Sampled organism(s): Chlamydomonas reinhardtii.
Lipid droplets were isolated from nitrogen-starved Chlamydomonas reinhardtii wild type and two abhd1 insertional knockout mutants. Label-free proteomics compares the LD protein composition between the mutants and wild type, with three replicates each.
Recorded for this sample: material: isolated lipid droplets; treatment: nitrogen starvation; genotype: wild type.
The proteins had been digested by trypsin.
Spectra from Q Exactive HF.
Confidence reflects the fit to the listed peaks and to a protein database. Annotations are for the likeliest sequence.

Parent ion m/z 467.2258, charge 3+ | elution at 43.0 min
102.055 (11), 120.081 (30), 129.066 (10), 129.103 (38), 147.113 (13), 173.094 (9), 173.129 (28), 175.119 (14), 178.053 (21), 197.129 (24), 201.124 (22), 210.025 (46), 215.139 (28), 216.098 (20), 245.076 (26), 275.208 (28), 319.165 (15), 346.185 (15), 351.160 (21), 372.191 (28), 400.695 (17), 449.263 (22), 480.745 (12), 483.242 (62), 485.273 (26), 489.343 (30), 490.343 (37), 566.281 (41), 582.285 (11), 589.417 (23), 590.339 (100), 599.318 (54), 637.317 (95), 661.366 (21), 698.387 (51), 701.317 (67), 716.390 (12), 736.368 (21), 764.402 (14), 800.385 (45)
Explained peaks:
- 175.119: y1
- 346.185: y3
- 483.242: y4
- 701.317: y6
- 351.160: y6++
- 800.385: y7
- 400.695: y7++
- 566.281: y5-CH4SO
- 637.317: y6-CH4SO
- 319.165: y6-CH4SO++
- 102.055: a1
- 215.139: a2
Ranking:
* ELDELVAM[+15.9949]HGNR	probable, 90%
PTMs: oxidation on M8
Explained intensity: 36%
Bonds covered: 5 of 11
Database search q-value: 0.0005
Organism: Chlamydomonas reinhardtii